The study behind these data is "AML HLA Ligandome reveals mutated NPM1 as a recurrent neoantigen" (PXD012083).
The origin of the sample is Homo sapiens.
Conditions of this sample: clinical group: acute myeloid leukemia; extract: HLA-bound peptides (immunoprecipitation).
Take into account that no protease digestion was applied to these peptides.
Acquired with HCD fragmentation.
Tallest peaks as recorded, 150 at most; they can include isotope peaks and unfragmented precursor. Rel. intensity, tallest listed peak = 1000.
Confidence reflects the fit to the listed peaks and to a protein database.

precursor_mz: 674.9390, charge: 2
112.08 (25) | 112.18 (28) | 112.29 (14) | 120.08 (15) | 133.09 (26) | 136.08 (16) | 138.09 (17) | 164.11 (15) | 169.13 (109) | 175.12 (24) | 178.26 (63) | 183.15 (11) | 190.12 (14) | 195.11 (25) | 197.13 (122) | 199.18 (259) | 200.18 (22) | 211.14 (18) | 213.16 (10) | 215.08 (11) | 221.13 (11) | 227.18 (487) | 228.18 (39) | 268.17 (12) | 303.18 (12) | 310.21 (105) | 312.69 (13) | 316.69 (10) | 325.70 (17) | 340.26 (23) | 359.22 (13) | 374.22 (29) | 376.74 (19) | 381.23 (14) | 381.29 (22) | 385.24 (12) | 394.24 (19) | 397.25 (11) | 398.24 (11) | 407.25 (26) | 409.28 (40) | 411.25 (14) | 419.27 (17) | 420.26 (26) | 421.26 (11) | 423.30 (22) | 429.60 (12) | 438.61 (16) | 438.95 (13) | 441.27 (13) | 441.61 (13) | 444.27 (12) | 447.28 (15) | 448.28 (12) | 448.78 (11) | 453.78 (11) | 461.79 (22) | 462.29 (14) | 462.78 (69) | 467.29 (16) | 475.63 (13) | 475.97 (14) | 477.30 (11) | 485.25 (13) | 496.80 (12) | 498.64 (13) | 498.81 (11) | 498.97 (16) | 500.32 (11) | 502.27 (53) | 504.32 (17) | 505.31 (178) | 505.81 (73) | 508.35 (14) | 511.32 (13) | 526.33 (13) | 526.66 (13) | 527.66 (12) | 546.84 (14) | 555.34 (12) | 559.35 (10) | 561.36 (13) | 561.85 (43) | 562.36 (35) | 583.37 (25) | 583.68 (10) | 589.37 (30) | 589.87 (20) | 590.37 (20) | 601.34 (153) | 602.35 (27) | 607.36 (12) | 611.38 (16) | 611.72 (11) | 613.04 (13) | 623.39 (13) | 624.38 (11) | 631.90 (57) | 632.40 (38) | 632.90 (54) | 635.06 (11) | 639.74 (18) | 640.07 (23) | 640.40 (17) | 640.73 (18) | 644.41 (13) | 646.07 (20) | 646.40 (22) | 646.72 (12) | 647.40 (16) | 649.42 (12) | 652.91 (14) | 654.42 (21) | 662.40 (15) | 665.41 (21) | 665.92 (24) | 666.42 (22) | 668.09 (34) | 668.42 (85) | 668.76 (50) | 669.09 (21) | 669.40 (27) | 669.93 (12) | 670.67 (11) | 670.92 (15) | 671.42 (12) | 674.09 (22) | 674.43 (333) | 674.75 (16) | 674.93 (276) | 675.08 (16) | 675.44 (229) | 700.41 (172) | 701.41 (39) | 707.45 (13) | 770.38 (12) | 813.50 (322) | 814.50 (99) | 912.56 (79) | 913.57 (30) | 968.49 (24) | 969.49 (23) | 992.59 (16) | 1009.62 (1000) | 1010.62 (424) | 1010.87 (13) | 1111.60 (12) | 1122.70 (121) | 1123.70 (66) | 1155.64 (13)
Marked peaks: 169.13 is internal PV-CO; 175.12 is y1; 183.15 is internal IP-CO; 197.13 is internal PV; 199.18 is a2; 200.18 is a2 iso1; 211.14 is internal IP; 213.16 is internal VL; 227.18 is b2; 228.18 is b2 iso1; 303.18 is y2; 310.21 is internal IPV; 340.26 is b3; 374.22 is y3; 407.25 is y7²⁺; 409.28 is internal PVLV; 423.30 is internal IIPV; 485.25 is y4-NH3; 496.80 is y9-NH3²⁺; 502.27 is y4; 505.31 is y9²⁺; 505.81 is y9²⁺ iso1; 508.35 is internal PVLVV; 561.85 is y10²⁺; 562.36 is y10²⁺ iso1; 601.34 is y5; 674.93 is prec²⁺; 675.44 is prec²⁺ iso1; 700.41 is y6; 813.50 is y7; 814.50 is y7 iso1; 912.56 is y8; 913.57 is y8 iso1; 992.59 is y9-NH3; 1009.62 is y9; 1010.62 is y9 iso1; 1122.70 is y10; 1123.70 is y10 iso1
Assignment: IIIPVLVVQAQR
Assignment confidence: 99%
Modifications: none; Molecular formula: C63H113N17O15; Monoisotopic mass: 1347.8602 Da; Precursor error: +2.4 ppm; Share of listed intensity explained: 66%; Protein's organism: Homo sapiens; Neutral mass: 1347.863 Da; Stretches of unproven order: none